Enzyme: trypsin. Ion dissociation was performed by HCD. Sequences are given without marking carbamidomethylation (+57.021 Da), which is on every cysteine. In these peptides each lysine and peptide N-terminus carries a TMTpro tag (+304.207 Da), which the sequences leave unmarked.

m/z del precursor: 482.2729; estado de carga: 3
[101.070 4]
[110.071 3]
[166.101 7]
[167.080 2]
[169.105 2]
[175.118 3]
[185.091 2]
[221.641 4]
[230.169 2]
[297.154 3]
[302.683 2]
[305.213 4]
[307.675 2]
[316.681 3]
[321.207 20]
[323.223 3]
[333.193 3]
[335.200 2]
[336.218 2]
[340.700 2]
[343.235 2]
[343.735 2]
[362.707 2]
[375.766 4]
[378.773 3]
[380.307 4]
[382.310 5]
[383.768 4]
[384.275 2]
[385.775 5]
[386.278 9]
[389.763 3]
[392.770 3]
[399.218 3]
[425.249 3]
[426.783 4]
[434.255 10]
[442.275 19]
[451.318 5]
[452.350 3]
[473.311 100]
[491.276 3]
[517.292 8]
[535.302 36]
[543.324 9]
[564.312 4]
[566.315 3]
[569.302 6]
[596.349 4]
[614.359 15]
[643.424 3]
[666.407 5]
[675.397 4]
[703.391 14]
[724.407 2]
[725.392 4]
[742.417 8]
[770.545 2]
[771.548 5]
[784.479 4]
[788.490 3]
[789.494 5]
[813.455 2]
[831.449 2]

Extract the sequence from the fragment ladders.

In neutral form, the 3+ precursor at m/z 482.2729 has a mass of 1443.797 Da.

y ions read from the C-terminal end; the starting point is water plus a proton (19.018):
y1 175.118: +156.100 = R
y(n) 442.275: +267.157 = an unassigned stretch
y(n) 543.324: +101.049 = T
y(n) 614.359: +71.035 = A
y(n) 742.417: +128.058 = Q
y(n) 813.455: +71.038 = A
Step from the last y ion to MH+: 631.35 = an unassigned stretch

b-ion series, N-terminus onward, starting at 1.007 (a proton):
b1 434.255: +433.248 = E with the terminal +304.21
b2 535.302: +101.047 = T
b4 703.391: +168.089 = a gap (could be A + P, in either order)
b5 831.449: +128.058 = Q

Given the precursor mass, the b ion at 535.302 and the y ion at 813.455 break bonds that are 97.05 apart: P

Sequence with mass gaps: ETPAQAT{267.157}R.

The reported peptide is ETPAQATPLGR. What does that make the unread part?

267.157 Da is PLG, whose residues add up to 267.158.
Total: 1443.801 Da calculated, 1443.797 Da from the precursor.

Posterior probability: 99%
Peak labels: 101.070: Q immonium | 175.118: y1 | 221.641: y4++ | 297.154: PAQ internal | 305.213: cleaved tag | 362.707: y7-H2O++ | 425.249: y4-NH3 | 434.255: b1 | 442.275: y4 | 517.292: b2-H2O | 535.302: b2 | 543.324: y5 | 596.349: y6-H2O | 614.359: y6 | 675.397: a4 | 703.391: b4 | 724.407: y7-H2O | 725.392: y7-NH3 | 742.417: y7 | 813.455: y8 | 831.449: b5